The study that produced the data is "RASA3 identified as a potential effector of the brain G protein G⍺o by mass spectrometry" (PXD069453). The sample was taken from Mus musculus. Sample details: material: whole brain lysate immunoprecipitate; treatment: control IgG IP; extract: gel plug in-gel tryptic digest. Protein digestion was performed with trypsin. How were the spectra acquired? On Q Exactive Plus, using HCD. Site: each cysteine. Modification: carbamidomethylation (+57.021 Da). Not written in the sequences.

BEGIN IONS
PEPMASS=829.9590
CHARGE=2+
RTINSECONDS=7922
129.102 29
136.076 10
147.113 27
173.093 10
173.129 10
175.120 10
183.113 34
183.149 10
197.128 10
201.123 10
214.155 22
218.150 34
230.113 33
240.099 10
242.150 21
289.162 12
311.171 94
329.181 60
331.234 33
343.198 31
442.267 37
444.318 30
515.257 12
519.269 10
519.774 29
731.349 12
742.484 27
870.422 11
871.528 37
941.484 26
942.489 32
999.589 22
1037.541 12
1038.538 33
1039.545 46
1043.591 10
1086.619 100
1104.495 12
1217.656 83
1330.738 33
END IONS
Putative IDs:
* VTQLMSQEANLLLAK [confident]
Formula: C72H127N19O23S; Precursor mass error: -2.3 ppm; Matched intensity: 72%; Bonds covered: 11 of 14; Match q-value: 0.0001; Protein's organism: Mus musculus; Observed mass: 1657.903 Da; Residues whose order the peaks leave open: V1-T2, A9-L11
Peak identities: 1086.619 is y10, 311.171 is b3-H2O, 1217.656 is y11, 329.181 is b3, 871.528 is y8, 442.267 is b4, 218.150 is y2, 183.113 is b2-H2O, 331.234 is y3, 230.113 is int. TQ, 1330.738 is y12, 343.198 is int. TQL, 444.318 is y4, 129.102 is y1-H2O, 742.484 is y7, 147.113 is y1, 214.155 is int. QL-CO, 999.589 is y9, 242.150 is int. QL, 173.129 is a2, 201.123 is b2